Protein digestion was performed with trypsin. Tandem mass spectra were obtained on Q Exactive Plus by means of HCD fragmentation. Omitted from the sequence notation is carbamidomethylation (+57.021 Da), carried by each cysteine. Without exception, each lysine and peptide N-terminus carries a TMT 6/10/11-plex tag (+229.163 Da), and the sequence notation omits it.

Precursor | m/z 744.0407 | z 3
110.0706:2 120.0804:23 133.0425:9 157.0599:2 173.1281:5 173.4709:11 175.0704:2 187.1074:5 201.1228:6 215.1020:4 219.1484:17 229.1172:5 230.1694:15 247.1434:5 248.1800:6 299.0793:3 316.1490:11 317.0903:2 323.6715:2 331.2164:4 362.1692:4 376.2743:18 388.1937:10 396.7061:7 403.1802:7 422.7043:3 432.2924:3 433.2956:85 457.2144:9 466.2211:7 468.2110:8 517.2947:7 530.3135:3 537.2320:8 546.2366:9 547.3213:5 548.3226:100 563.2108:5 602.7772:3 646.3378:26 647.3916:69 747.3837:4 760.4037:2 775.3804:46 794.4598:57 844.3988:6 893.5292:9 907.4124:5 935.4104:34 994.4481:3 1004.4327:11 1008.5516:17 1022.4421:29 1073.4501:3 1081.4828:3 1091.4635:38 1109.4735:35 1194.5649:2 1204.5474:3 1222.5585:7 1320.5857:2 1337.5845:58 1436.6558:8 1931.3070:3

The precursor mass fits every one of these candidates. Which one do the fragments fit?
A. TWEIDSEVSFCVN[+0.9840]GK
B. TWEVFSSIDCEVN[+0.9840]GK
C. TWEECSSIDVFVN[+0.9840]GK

C, peptide TWEECSSIDVFVN[+0.9840]GK.

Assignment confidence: 0.99
Fragment ions: y3 (548.3226) | y2 (433.2956) | y4 (647.3916) | b9 (1337.5845) | y5 (794.4598) | b4 (775.3804) | b7-18 (1091.4635) | b7 (1109.4735) | b5 (935.4104) | b6 (1022.4421) | b3 (646.3378) | imm F (120.0804) | y1 (376.2743) | y7 (1008.5516) | int VF-28 (219.1484) | intact tag (230.1694) | b6-18 (1004.4327) | int SID (316.1490) | imm C(cam) (133.0425) | y6 (893.5292) | b10 (1436.6558) | int SSID (403.1802) | b2 (517.2947) | b8 (1222.5585) | int SI (201.1228) | int ID (229.1172) | int DV-28 (187.1074) | int VF (247.1434) | a5 (907.4124) | int SI-28 (173.1281) | b1 (331.2164) | int DV (215.1020) | int DVF (362.1692) | a4 (747.3837) | b8-18 (1204.5474) | a7 (1081.4828) | a6 (994.4481) | y3-18 (530.3135) | int SS-18 (157.0599) | a8 (1194.5649) | int SS (175.0704)